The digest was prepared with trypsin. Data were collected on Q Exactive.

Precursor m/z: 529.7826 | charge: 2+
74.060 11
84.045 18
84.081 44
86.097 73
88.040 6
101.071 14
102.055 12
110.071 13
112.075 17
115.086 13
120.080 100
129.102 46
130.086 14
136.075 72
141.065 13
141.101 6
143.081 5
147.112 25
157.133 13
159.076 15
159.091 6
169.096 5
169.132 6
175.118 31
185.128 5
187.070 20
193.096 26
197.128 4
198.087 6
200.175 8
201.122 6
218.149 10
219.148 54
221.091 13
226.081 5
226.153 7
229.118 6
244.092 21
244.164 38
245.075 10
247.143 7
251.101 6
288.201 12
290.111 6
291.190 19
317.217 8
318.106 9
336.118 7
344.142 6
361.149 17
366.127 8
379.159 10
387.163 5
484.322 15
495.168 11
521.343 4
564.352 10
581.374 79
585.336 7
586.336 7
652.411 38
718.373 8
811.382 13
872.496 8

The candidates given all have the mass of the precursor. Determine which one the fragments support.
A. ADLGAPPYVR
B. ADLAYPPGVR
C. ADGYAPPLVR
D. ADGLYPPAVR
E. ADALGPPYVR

C

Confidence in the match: almost certain
Fragment assignments:
- immonium L/I, 86.097
- immonium D, 88.040
- immonium Y, 136.075
- a2, 159.076
- y1, 175.118
- b2, 187.070
- b3-H2O, 226.081
- b3, 244.092
- y5++, 291.190
- int. DGY, 336.118
- y4, 484.322
- y5-NH3, 564.352
- y5, 581.374
- y6, 652.411
- y8, 872.496